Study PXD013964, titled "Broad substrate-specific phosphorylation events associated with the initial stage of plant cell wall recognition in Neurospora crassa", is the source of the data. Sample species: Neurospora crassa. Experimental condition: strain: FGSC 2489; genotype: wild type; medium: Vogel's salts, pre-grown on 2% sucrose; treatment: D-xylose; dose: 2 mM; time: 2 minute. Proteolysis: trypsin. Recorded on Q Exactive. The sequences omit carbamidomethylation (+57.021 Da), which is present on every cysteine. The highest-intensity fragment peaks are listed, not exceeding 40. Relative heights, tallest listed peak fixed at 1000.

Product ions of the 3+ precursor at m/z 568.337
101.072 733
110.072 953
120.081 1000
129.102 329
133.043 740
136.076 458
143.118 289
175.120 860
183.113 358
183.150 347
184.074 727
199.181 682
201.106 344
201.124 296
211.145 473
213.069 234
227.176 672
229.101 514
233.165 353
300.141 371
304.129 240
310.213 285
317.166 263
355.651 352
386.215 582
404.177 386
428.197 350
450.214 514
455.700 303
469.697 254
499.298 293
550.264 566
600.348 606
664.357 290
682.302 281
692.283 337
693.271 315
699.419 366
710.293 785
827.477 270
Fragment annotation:
y1: 175.12
y4: 450.21
y6: 664.36
b2: 227.18
y4-CH4SO: 386.22
y5-CH4SO: 499.30
y6-CH4SO: 600.35
y7-CH4SO: 699.42
y8-CH4SO: 827.48
a2: 199.18
Imm-Q: 101.07
Imm-Y: 136.08
Candidate: LLIYPLVQVTLGAM[Oxidation]R - fairly high, 90%
Modified residues: oxidation on M14; Molecular formula: C79H135N19O20S; Backbone bonds with an ion: 4 of 14; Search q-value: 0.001; Protein's organism: Neurospora crassa; Measured neutral mass: 1701.989 Da; Order not fixed by the main ion series: I3-V9, T10-L11, G12-M14